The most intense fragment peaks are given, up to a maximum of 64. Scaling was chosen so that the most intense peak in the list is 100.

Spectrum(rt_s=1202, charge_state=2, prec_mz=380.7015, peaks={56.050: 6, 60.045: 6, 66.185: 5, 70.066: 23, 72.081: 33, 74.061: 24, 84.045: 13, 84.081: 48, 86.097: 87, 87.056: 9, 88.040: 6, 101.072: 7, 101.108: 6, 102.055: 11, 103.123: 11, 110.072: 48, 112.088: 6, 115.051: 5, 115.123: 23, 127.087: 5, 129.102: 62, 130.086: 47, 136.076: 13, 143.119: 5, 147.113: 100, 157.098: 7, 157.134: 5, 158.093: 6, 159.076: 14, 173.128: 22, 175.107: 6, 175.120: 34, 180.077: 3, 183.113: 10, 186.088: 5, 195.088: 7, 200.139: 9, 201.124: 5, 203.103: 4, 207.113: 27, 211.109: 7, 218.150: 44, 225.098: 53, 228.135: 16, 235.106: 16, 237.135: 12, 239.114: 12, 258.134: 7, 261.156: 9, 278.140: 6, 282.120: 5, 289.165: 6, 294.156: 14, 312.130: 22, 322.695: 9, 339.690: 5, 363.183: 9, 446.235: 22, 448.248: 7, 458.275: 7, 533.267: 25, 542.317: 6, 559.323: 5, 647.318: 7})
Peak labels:
immonium S: 60.045
immonium P: 70.066
immonium L/I: 86.097
immonium N: 87.056
immonium R-NH3: 112.088
y1-NH3: 158.093
y1: 175.120
a2: 200.139
b2-NH3: 211.109
b2: 228.135
y5-H2O++: 258.134
y4: 446.235
y5: 533.267
y6: 647.318
Assignment: LNSPSSR [95%]
Modifications: none
Elemental formula: C30H53N11O12
Precursor error: +1.2 ppm
Explained intensity: 24%
Backbone bonds with an ion: 4 of 6
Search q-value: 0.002
Source protein: DNA ligase 3 (Lig3, P97386)
Location: 890-896
Protein's organism: Mus musculus
Neutral mass: 759.388 Da
Order not fixed by the main ion series: P4-S6

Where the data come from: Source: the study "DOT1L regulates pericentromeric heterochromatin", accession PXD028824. Organism: Mus musculus. HA-DOT1L co-immunoprecipitation from mouse ESCs, eluate run on 1D SDS-PAGE, gel band in-gel trypsin digested; nanoACQUITY UPLC C18 nanoLC coupled to Q Exactive Plus, HCD data-dependent MS/MS. Sample details: material: embryonic stem cells. Proteins were cut into peptides with trypsin. MS/MS acquired on Q Exactive Plus.